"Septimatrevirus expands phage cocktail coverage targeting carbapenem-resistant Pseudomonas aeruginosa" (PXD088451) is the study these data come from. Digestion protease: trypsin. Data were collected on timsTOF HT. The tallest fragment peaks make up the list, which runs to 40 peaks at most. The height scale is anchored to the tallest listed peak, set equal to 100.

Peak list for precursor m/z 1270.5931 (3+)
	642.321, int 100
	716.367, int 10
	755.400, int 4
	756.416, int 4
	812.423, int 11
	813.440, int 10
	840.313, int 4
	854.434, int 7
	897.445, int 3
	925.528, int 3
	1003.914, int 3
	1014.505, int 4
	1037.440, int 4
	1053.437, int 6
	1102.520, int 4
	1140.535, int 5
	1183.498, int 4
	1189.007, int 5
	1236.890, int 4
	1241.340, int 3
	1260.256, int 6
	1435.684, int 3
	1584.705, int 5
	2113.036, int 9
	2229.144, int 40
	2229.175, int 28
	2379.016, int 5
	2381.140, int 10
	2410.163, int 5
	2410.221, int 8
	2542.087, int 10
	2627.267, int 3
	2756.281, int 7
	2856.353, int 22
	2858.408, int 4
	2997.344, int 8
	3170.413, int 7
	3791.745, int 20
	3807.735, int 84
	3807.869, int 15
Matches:
  IDEN[Deamidated]GYM[Oxidation]TIEGC[Carbamidomethyl]PISSYGVFQYSAGQLGLPGDPTR (likely, 80%)
Observed mass: 3808.757 Da
Annotation:
642.321: y6
716.367: y14^2+
755.400: y7
812.423: y8
840.313: b7
925.528: y9
1183.498: b10
2113.036: y20
2379.016: b21
2410.221: y23
2542.087: b22
2627.267: y25
2756.281: y26